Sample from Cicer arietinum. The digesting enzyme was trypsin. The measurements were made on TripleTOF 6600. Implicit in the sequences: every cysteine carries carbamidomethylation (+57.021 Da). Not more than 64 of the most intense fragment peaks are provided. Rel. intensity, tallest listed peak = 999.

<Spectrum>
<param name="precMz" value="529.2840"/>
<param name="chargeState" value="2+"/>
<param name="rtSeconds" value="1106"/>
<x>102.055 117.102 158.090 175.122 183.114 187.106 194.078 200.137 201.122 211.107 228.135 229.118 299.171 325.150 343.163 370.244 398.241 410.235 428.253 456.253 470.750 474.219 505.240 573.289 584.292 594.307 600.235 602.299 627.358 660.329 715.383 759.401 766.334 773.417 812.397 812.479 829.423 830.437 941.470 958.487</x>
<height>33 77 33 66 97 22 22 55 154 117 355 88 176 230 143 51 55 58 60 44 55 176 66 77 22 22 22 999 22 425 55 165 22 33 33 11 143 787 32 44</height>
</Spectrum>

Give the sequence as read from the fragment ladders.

From precursor m/z 529.2840 and charge 2+, the neutral mass comes to 1056.553 Da.

y series, reading in from the C-terminus, initial value water plus a proton (19.018):
y1 175.122: +156.104 = R
y(n) 573.289: +398.167 = a gap (residues unknown)
y(n) 660.329: +87.040 = S
y(n) 759.401: +99.072 = V
y(n) 830.437: +71.036 = A
y(n) 958.487: +128.050 = Q
Going from the last y ion to the whole peptide (MH+): 99.07 = V

The b series goes from the N-terminus, and its starting value is a proton (1.007):
b2 228.135: +227.128 = a gap that could be A + R, or L/I + N, or Q + V
b3 299.171: +71.036 = A
b4 398.241: +99.070 = V

These singly charged ions give only part of the sequence: VQAVS<gap 398.167>R.

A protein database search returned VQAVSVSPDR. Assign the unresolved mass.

- VSPD: calculated 398.180, observed 398.167
The peptide's calculated mass is 1056.556 Da.

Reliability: confident
Matched peaks: y1-NH3 at 158.090; y1 at 175.122; a2 at 200.137; b2-NH3 at 211.107; b2 at 228.135; b3 at 299.171; a4 at 370.244; b4 at 398.241; y9-H2O++ at 470.750; y5 at 573.289; y6 at 660.329; y7 at 759.401; y8 at 830.437; y9-NH3 at 941.470; y9 at 958.487